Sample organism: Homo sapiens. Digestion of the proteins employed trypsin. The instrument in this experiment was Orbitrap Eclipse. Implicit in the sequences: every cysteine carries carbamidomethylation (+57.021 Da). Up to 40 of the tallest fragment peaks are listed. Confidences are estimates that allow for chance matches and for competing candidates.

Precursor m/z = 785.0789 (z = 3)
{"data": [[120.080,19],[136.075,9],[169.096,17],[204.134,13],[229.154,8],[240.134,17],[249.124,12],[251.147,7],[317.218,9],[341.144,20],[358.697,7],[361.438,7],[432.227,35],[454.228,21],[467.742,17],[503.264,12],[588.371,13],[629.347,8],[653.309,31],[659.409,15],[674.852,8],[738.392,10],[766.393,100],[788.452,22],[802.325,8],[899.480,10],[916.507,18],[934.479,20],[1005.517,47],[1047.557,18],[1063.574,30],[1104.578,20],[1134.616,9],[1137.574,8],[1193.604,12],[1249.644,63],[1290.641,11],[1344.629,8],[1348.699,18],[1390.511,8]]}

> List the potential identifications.
HLVMGDIPAAVN[+0.9840]AFQEAASLLGK (99%)

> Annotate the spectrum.
b7 (766.393); y12 (1249.644); b10 (1005.517); b8++ (432.227); b6 (653.309); y10 (1063.574); y8 (788.452); int. PAAVN[+0.9840] (454.228); b9 (934.479); b11 (1104.578); immonium F (120.080); y9 (916.507); y13 (1348.699); int. PA (169.096); b9++ (467.742); int. PAA (240.134); y7 (659.409); y6 (588.371); y2 (204.134); b10++ (503.264); b13 (1290.641); y9-NH3 (899.480); a7 (738.392); y3 (317.218); y11 (1134.616); y13++ (674.852); b2 (251.147)

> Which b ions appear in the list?
b2, b6, b7, b8, b9, b10, b11 and b13.

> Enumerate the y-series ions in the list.
y2, y3, y6, y7, y8, y9, y10, y11, y12 and y13.

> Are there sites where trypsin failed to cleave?
No.

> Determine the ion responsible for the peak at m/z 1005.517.
The ion at m/z 1005.517 is b10, corresponding to the first 10 residues (HLVMGDIPAA), charge 1+.